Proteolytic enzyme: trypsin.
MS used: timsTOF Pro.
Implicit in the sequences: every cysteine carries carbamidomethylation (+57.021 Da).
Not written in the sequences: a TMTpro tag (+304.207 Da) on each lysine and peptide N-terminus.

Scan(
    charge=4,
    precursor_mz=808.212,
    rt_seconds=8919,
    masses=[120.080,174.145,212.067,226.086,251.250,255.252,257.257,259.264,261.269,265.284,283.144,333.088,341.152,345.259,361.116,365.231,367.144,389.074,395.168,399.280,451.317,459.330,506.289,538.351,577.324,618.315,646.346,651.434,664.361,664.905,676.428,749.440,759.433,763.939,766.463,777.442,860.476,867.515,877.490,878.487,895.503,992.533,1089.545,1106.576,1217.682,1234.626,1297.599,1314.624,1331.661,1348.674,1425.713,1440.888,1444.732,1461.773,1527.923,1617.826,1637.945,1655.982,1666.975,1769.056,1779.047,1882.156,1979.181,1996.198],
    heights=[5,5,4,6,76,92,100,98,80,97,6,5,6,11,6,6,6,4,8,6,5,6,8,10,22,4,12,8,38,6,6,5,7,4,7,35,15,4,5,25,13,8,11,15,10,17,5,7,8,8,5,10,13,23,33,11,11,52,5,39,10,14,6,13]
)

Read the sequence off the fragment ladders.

Precursor m/z = 808.212, charge = 4+, neutral mass = 3228.819 Da.

y series (read from the C-terminus; start 19.018, water plus a proton):
y1 451.317: +432.299 = K(+304.21)
y2 538.351: +87.034 = S
y3 651.434: +113.083 = L/I
y4 766.463: +115.029 = D
y5 895.503: +129.040 = E
y7 1440.888: +545.385 = a gap (could be K(+304.21) + L/I, in either order)
y8 1527.923: +87.035 = S
y9 1655.982: +128.059 = Q
y10 1769.056: +113.074 = L/I
y11 1882.156: +113.100 = L/I
y12 1996.198: +114.042 = N
Intact peptide (MH+) less the final y ion: 1233.63 = an unread stretch

b series (read from the N-terminus; start 1.007, a proton):
b2 506.289: +505.282 = a gap (could be N + S, after taking off the terminal +304.21, in either order)
b3 577.324: +71.035 = A
b4 664.361: +87.037 = S
b5 777.442: +113.081 = L/I
b6 878.487: +101.045 = T
b7 992.533: +114.046 = N
b8 1106.576: +114.043 = N
b9 1234.626: +128.050 = Q
b10 1348.674: +114.048 = N
b11 1461.773: +113.099 = L/I

Together the steps give [gap 505.282]ASLTNNQNLLQS[gap 545.385]EDLSK, with each open stretch written as its mass. I and L are not distinguished.

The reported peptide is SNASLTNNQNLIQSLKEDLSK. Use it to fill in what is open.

505.282: [+304.2071]-SN, 505.282 by calculation
545.385: LK[+304.2071], 545.386 by calculation
The whole peptide comes to 3228.814 Da, against 3228.819 measured.

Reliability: 0.99
Peak labels:
451.317,y1
506.289,b2
538.351,y2
577.324,b3
646.346,b4-H2O
651.434,y3
664.361,b4
749.440,y4-NH3
759.433,b5-H2O
766.463,y4
777.442,b5
860.476,b6-H2O
877.490,y5-H2O
878.487,b6
895.503,y5
992.533,b7
1089.545,b8-NH3
1106.576,b8
1234.626,b9
1331.661,b10-NH3
1348.674,b10
1440.888,y7
1444.732,b11-NH3
1461.773,b11
1527.923,y8
1655.982,y9
1769.056,y10
1882.156,y11
1979.181,y12-NH3
1996.198,y12